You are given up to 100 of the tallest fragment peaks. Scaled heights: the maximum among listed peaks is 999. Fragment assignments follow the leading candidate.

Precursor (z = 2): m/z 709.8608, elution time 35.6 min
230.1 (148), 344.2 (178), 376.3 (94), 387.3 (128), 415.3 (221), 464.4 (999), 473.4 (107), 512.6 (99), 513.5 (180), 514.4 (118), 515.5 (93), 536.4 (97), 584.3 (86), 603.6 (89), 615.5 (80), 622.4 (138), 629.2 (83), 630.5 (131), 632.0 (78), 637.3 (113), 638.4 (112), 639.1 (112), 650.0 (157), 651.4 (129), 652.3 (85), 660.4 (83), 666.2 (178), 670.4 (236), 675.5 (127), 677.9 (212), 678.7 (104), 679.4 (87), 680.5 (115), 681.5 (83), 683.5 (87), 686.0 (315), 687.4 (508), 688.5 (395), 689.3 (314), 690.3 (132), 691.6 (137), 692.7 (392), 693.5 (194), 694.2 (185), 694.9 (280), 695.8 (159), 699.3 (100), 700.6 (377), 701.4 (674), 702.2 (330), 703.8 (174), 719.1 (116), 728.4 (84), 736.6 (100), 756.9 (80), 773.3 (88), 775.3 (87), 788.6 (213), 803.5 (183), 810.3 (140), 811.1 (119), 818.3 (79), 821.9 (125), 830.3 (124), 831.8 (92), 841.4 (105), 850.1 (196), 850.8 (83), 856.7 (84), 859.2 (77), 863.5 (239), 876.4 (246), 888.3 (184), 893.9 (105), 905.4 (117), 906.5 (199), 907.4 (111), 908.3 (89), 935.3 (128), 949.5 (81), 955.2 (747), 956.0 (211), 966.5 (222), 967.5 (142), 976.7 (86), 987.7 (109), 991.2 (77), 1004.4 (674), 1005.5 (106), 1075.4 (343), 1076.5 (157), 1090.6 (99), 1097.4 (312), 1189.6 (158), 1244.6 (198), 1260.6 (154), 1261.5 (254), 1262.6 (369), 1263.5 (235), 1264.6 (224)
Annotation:
1004.4  y7
1075.4  y8 +A
344.2  b1 +[+229.1629]-N
415.3  b2 +A
803.5  b5 +PYQ
966.5  b6 +Y
1097.4  b7 +M
1244.6  b8 +F
949.5  b6-NH3
387.3  a2
700.6  precursor-H2O(2+)
967.5  b6 iso1
1005.5  y7 iso1
1076.5  y8 iso1
Putative peptide: [+229.1629]-NAPYQYMFR (confidence 0.99)
Formula: C63[13C]4H96N15[15N]O16S
Explained intensity: 18%
Cleavages seen: 6 of 8
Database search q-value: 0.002
Organism: Mus musculus
Observed mass: 1417.707 Da

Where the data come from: The biological material was derived from Mus musculus. Digestion was done with trypsin. The fragmentation method was CID, and the measurements were made on LTQ Orbitrap Velos. Fragment m/z values are accurate only to about 0.5.